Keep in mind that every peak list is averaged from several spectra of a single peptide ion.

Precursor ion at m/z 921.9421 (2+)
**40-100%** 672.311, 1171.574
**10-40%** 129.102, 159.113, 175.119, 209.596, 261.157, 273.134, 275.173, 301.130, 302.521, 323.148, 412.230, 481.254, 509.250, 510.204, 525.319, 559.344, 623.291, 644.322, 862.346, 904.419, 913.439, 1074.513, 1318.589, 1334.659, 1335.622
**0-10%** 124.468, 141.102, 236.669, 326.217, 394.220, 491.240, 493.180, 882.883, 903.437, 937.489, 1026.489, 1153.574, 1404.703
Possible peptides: {"SVGQHYPGFETDIHGAK": "90%"}
Mods: none; Formula: C82H119N23O26; Theoretical neutral mass: 1841.8697 Da; Cleavages seen: 6 of 16; Organism: Escherichia coli; Order not shown by the fragments: S1-H5, G8-D12, G15-K17
Explained peaks:
129.10,y1-H2O
159.11,a2
273.13,int HY-CO
275.17,y3
301.13,int HY
323.15,int GQH
394.22,y4-H2O
412.23,y4
481.25,a5
491.24,b5-H2O
509.25,b5
525.32,y5
644.32,a6
672.31,b6
913.44,parent-NH3++
1074.51,y10
1153.57,y11-H2O
1171.57,y11
1318.59,b12
1334.66,y12

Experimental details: The sample was obtained from Escherichia coli. Ion dissociation was performed by HCD.